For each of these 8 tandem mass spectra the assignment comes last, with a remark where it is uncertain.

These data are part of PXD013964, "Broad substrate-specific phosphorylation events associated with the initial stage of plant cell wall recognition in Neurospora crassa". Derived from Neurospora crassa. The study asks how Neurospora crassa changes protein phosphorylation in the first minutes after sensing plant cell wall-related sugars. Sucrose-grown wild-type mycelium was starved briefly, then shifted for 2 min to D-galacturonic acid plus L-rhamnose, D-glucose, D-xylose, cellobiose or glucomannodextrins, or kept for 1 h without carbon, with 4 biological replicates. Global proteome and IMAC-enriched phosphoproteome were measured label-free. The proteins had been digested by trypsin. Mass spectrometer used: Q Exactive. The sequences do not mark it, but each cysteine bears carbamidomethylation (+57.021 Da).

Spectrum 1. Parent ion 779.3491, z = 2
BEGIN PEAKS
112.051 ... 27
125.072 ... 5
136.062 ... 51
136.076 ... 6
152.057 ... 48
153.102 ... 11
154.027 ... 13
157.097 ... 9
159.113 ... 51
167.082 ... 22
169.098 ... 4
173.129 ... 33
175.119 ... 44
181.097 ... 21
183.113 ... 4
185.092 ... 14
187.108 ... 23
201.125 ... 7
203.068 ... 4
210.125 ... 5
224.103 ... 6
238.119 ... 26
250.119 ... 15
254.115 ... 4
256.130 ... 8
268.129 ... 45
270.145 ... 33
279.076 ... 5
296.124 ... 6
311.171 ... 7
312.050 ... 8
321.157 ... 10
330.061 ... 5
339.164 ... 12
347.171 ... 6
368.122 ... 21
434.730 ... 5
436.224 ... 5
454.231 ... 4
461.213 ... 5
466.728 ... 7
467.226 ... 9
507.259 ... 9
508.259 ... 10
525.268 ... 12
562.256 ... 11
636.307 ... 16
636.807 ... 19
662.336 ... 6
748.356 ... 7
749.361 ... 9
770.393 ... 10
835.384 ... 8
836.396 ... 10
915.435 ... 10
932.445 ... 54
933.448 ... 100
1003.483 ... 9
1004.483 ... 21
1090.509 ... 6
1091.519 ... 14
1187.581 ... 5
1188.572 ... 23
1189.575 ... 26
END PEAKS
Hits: unidentified

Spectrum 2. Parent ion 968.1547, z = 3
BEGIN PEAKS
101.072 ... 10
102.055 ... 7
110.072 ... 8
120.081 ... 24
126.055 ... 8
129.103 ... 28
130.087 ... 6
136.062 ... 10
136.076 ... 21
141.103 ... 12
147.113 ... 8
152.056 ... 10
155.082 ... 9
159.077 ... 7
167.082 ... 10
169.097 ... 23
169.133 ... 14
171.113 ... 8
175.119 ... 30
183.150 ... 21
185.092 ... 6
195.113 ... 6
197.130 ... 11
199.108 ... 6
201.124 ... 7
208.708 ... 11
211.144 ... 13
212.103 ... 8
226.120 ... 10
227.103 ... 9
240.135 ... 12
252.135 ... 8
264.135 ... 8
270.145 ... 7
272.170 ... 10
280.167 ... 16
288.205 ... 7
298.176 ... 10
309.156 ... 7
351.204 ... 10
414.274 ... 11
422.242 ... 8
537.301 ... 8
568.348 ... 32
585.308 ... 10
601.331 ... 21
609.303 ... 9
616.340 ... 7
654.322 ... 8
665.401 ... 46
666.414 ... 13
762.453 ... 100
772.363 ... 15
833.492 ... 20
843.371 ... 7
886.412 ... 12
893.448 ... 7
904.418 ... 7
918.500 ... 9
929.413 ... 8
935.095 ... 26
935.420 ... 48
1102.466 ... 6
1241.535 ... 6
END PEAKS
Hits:
#1 YSS(+79.97)PPLYNPAAPISASTSALAPPPGPGIK as its M+1 isotope [tentative]
#2 YS(+79.97)SPPLYNPAAPISASTSALAPPPGPGIK as its M+1 isotope [doubtful]
#3 YSSPPLYNPAAPISASTS(+79.97)ALAPPPGPGIK as its M+1 isotope [doubtful]
Assignments (top candidate): 129.103 y1-H2O, 130.087 y1-NH3, 136.076 imm. Y, 147.113 y1, 212.103 int. GPG, 240.135 int. PAA, 252.135 int. PPG, 280.167 int. PIS-H2O, 298.176 int. PIS, 309.156 int. PGPG, 414.274 y4, 422.242 int. PGPGI, 568.348 y6, 585.308 int. PPLYN, 665.401 y7, 762.453 y8, 833.492 y9, 904.418 b8-H3PO4, 1241.535 b11

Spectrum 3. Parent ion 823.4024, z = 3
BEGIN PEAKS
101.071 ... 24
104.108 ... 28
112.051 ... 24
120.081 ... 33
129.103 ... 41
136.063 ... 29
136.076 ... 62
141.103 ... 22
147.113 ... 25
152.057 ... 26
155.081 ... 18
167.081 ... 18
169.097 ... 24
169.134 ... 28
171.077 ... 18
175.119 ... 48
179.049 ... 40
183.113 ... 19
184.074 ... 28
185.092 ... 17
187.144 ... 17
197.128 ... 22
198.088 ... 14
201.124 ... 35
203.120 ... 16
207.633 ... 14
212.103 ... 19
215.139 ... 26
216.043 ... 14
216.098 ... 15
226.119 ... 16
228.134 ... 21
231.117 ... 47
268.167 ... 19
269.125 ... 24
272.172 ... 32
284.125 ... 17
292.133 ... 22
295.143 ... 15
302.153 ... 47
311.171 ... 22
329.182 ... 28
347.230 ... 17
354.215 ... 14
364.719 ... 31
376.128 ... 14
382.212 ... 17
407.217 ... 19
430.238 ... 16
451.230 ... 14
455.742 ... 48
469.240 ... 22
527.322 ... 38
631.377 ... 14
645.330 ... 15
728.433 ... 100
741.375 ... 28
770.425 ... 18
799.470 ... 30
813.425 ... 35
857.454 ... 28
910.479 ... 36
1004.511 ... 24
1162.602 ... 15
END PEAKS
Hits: no reliable match

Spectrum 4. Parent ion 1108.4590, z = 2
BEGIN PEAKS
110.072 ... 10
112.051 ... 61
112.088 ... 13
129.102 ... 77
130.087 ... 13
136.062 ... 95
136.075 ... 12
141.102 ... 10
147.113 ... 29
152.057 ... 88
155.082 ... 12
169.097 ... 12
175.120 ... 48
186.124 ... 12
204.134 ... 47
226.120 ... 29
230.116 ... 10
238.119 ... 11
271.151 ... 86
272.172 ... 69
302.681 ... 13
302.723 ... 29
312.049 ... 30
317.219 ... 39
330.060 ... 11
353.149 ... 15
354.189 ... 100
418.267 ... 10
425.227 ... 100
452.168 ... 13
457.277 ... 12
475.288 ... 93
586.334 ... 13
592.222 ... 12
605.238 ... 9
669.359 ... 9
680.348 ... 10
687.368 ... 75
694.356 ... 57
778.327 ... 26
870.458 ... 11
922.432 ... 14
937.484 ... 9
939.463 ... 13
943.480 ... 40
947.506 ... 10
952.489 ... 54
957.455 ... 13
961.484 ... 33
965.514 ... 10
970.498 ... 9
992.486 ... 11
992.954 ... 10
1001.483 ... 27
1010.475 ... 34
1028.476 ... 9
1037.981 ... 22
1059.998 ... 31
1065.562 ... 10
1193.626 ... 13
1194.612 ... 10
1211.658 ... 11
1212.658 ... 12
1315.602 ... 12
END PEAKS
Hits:
#1 RNT(+79.97)AS(+79.97)SVAT(+79.97)LSSNPDGTLGK [doubtful]
#2 RNT(+79.97)AS(+79.97)SVATLSS(+79.97)NPDGTLGK [doubtful]
#3 RNT(+79.97)AS(+79.97)SVATLS(+79.97)SNPDGTLGK [doubtful]
#4 RNT(+79.97)ASS(+79.97)VATLSS(+79.97)NPDGTLGK [doubtful]
Assignments (top candidate): 112.088 imm. R-NH3, 129.102 y1-H2O, 130.087 y1-NH3, 147.113 y1, 186.124 y2-H2O, 204.134 y2, 271.151 b2, 317.219 y3, 354.189 b3-H3PO4, 418.267 y4, 425.227 b4-H3PO4, 452.168 b3, 457.277 y5-H2O, 475.288 y5, 592.222 b5-H3PO4, 669.359 y7-H2O, 687.368 y7, 778.327 b7-H3PO4

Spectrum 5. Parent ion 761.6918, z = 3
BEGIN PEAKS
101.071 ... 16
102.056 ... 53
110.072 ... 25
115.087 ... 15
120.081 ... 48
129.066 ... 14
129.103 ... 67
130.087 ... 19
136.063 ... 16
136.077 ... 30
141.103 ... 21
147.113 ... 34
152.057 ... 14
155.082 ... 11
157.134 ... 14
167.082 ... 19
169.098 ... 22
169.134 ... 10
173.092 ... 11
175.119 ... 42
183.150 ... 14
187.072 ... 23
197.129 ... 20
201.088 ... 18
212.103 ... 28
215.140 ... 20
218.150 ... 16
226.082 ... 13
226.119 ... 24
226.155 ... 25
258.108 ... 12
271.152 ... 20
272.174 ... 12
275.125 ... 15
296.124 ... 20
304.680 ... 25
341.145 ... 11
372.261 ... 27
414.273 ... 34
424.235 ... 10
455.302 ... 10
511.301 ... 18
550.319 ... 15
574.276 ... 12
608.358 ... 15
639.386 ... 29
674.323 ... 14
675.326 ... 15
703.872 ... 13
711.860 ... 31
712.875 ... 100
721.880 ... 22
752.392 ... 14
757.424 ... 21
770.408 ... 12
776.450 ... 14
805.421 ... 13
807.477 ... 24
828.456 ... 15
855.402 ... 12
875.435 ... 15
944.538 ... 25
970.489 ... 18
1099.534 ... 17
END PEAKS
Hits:
#1 EIERLEAEEAGEASGSAT(+79.97)PKK as its M+1 isotope [leaning]
#2 EIERLEAEEAGEASGS(+79.97)ATPKK as its M+1 isotope [doubtful]
Source protein: Nuclear segregation protein (NCU05304, Q7S8Z6)
Assignments (top candidate): 102.056 a1, 129.103 y1-H2O, 130.087 y1-NH3, 147.113 y1, 215.140 a2, 372.261 y3, 455.302 y4-H3PO4, 752.392 b6-H2O, 757.424 y8-H3PO4, 770.408 b6, 828.456 y9-H3PO4, 855.402 y8, 970.489 b8, 1099.534 b9

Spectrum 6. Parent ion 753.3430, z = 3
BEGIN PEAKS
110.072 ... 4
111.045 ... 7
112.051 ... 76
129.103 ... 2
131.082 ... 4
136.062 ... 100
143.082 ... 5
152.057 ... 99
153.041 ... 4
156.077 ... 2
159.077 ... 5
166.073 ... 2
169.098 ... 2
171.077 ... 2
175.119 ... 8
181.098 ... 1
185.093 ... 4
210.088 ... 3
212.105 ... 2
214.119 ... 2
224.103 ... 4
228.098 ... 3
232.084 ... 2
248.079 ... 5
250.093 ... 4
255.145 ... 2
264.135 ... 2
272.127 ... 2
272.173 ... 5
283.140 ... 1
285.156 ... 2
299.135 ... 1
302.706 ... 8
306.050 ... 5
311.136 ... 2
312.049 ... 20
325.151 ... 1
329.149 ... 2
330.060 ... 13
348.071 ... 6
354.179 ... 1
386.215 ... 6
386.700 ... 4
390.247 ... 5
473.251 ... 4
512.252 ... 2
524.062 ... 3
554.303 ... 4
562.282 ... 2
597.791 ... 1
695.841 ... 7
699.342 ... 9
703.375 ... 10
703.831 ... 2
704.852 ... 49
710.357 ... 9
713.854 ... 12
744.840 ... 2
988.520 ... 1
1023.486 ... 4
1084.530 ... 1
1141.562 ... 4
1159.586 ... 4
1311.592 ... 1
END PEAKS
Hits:
#1 ASSTTGSAAAAAAGGGPTS(+79.97)PSESKR as its M+1 isotope [leaning]
Assignments: 131.082 a2, 159.077 b2, 175.119 y1, 228.098 b3-H2O, 329.149 b4-H2O, 386.700 y7-H3PO4²⁺, 390.247 y3, 703.375 y6, 1084.530 y11-H3PO4, 1141.562 y12-H3PO4

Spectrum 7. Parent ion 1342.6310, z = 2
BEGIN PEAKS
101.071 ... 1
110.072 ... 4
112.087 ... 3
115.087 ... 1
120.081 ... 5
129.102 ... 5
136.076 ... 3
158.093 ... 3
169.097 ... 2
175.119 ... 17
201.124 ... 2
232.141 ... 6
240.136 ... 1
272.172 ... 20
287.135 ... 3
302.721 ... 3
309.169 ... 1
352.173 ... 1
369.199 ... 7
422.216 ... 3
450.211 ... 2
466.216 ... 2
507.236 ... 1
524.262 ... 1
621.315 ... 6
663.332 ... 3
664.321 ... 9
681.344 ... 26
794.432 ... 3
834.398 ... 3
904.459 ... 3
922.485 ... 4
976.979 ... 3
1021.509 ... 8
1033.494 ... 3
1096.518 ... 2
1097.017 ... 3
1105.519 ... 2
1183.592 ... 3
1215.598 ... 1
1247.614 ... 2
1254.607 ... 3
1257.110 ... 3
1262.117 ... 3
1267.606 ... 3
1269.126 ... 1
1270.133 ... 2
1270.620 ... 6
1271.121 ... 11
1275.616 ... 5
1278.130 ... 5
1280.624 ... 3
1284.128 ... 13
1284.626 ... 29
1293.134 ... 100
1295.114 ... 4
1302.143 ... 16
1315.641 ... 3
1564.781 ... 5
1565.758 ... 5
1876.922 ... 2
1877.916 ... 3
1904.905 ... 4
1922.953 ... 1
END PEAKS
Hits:
#1 TANFLSGSSRPQS(+79.97)SGGFGAIPTNHGR as its M+1 isotope [fairly confident]
Mods: phosphorylation on S13 | Source protein: non-specific serine/threonine protein kinase (stk-50, Q7RVX6)
Assignments: 101.071 imm. Q, 110.072 imm. H, 112.087 imm. R-NH3, 120.081 imm. F, 158.093 y1-NH3, 175.119 y1, 201.124 int. LS, 232.141 y2, 287.135 b3, 352.173 y3-NH3, 369.199 y3, 450.211 int. PTNH, 466.216 y4-NH3, 663.332 y6-H2O, 664.321 y6-NH3, 681.344 y6, 794.432 y7, 922.485 y9, 1021.509 b10, 1183.592 y12, 1270.620 y13, 1293.134 p-H3PO4²⁺, 1315.641 b13-H3PO4, 1564.781 y16-H3PO4, 1904.905 b20-H3PO4

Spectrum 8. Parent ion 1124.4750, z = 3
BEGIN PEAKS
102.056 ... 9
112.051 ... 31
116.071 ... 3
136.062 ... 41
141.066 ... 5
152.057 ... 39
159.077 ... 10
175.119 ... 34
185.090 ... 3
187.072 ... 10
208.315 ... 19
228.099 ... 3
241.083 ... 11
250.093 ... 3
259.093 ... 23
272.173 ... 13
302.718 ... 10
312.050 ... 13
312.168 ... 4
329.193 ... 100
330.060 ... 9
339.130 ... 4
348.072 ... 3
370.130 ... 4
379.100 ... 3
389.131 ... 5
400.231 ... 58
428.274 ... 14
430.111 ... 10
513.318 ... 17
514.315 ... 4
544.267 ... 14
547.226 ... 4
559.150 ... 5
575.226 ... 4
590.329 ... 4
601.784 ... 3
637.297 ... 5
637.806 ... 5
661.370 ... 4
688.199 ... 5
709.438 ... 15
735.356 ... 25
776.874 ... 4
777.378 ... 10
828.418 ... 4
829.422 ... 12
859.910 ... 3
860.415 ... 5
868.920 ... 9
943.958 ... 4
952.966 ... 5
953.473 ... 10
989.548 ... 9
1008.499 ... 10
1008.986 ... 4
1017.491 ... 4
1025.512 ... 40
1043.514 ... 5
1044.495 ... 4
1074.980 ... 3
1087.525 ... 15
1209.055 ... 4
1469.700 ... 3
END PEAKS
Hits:
#1 GESTGDDITM(+15.99)TDEPAPST(+79.97)PVADSANTGNDRPR as its M+1 isotope [fairly confident]
#2 GESTGDDITM(+15.99)TDEPAPS(+79.97)TPVADSANTGNDRPR as its M+1 isotope [doubtful]
Mods: oxidation on M10 and phosphorylation on T18 | Source protein: ubiquitinyl hydrolase 1 (NCU02281, Q7S587)
Assignments (top candidate): 102.056 imm. E, 159.077 a2, 175.119 y1, 187.072 b2, 272.173 y2, 389.131 int. TGDD, 428.274 y3, 544.267 y10²⁺, 601.784 y11²⁺, 637.297 y12²⁺, 735.356 y14²⁺, 776.874 y15-H3PO4²⁺, 777.378 y15-H3PO4²⁺ M+1, 868.920 y17-H3PO4²⁺, 952.966 y19-H3PO4²⁺, 953.473 y19-H3PO4²⁺ M+1, 1017.491 y20-H3PO4²⁺, 1087.525 y10, 1469.700 y14